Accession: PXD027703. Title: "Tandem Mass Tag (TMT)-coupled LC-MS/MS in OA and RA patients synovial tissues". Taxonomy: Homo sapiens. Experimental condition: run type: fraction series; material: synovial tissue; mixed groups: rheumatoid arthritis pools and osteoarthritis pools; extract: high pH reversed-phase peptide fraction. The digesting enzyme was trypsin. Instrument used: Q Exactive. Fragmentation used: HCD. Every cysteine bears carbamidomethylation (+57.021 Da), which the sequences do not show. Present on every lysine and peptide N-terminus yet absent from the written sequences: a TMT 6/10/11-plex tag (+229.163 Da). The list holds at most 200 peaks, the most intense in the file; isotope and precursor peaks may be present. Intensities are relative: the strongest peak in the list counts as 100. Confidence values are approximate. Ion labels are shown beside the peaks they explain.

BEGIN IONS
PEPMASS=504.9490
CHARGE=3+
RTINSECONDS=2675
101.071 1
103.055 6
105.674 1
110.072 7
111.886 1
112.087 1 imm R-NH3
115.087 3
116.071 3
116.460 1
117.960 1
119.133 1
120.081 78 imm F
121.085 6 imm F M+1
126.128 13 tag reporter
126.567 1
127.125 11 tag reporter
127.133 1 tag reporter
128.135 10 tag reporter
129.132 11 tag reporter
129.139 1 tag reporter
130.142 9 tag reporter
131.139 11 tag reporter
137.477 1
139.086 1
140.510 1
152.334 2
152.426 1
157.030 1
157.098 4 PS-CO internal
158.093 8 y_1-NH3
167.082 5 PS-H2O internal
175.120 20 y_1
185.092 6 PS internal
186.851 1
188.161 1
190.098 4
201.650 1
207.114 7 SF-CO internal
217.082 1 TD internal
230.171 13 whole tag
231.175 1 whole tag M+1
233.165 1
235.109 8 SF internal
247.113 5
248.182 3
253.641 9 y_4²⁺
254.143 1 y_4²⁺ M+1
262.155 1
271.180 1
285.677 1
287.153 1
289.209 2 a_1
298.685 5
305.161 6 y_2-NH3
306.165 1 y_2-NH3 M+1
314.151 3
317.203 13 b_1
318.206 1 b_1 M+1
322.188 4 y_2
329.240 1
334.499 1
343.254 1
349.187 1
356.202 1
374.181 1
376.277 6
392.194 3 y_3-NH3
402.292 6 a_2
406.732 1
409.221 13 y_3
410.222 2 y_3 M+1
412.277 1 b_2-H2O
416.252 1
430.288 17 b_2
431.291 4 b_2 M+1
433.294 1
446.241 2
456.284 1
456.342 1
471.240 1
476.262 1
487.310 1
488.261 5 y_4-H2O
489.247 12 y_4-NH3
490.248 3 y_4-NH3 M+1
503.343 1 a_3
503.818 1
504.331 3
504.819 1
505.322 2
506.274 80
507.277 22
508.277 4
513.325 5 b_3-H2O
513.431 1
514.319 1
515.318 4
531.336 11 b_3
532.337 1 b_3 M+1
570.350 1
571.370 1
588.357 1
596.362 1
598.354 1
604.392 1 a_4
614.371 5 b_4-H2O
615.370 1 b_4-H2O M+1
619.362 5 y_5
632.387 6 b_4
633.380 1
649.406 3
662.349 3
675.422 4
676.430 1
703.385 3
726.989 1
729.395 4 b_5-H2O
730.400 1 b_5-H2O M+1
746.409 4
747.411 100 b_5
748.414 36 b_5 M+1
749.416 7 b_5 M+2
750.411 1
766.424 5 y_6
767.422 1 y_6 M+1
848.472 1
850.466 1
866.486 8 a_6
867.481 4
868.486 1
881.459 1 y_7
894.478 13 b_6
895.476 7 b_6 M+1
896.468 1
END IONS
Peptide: SITTDFIPSFR
Certainty: very high
Mods: only the fixed ones
Precursor mass error: +4.3 ppm
Bonds covered: 10 of 10
Organism: Homo sapiens
Precursor neutral mass: 1511.825 Da